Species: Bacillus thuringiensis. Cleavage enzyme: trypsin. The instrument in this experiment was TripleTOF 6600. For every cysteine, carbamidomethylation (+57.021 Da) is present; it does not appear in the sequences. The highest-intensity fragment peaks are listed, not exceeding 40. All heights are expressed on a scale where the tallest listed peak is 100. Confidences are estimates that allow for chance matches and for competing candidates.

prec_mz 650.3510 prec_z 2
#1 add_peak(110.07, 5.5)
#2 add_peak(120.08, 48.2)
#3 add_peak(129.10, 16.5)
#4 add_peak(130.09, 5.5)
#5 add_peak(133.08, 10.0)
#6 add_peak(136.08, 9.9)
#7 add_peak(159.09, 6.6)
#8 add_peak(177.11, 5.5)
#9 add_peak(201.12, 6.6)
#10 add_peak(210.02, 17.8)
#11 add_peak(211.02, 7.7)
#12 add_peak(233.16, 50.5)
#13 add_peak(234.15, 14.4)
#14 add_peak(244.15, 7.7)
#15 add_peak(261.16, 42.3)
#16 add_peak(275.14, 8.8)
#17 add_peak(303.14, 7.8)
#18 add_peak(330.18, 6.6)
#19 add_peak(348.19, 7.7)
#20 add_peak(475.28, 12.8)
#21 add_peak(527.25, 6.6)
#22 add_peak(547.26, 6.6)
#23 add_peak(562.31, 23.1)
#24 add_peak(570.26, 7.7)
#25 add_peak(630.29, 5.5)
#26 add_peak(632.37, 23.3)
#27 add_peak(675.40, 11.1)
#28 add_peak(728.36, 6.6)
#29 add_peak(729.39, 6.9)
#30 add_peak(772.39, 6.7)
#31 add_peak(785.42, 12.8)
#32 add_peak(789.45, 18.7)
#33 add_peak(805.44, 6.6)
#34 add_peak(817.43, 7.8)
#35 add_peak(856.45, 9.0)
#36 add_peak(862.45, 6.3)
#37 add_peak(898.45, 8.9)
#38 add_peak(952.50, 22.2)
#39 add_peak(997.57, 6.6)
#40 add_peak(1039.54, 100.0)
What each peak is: y(4) at 475.28; y(5) +S at 562.31; y(6) +L at 675.40; y(7) +N at 789.45; y(8) +Y at 952.50; b(2) +FL at 261.16; b(3) +S at 348.19; b(9) at 1039.54; y(1)-H2O at 129.10; b(3)-H2O at 330.18; a(2) at 233.16; LS internal at 201.12; Imm-F at 120.08; Imm-Y at 136.08
Top hit: FLSYNLSTLNK
Match probability: 99%
Modified residues: none
Chemical formula: C60H94N14O18
Error: +0.3 ppm
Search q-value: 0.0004
Order not fixed by the main ion series: F1-L2, T8-L9, N10-K11